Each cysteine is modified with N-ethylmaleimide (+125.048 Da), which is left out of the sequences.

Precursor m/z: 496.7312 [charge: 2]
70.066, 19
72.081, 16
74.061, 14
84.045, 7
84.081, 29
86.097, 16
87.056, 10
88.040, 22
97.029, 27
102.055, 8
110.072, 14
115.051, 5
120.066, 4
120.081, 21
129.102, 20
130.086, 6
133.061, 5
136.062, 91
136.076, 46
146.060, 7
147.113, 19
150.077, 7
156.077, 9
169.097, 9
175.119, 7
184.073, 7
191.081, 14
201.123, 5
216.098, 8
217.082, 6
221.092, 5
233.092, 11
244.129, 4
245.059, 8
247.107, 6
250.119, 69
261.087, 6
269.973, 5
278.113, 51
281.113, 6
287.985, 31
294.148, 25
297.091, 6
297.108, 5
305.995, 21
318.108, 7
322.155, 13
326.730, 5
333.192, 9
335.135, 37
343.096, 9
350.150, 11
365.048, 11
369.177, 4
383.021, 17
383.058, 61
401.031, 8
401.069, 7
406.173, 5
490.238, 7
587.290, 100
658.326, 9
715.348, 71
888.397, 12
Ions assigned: 175.119 is y1 +R, 490.238 is y5, 587.290 is y6 +P, 294.148 is y6(2+), 658.326 is y7 +A, 715.348 is y8 +G, 278.113 is b2 +NY, 335.135 is b3 +G, 406.173 is b4 +A, 261.087 is b2-NH3, 318.108 is b3-NH3, 87.056 is a1, 250.119 is a2, 169.097 is int AP, 221.092 is int YG, 70.066 is imm. P, 136.076 is imm. Y
Rank 1: NYGAPGSGNR - very high, 99%
Calculated mass: 991.4472 Da | Explained intensity: 42% | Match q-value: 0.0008 | Protein match: Intermediate filament protein ifa-2 (mua-6, O02365) | Residues: 27-36 | Precursor neutral mass: 991.448 Da | Residues the ladder does not order: N1-Y2, G6-N9

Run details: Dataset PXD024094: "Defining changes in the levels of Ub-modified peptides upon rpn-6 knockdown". This one is from Caenorhabditis elegans. Sample details: material: whole worms; genotype: wild type; time: day 5 of adulthood; extract: diGly (K-ε-GG) peptide enrichment; treatment: vector RNAi (control). The protease here was trypsin. The fragmentation method was HCD, and the measurements were made on Q Exactive HF.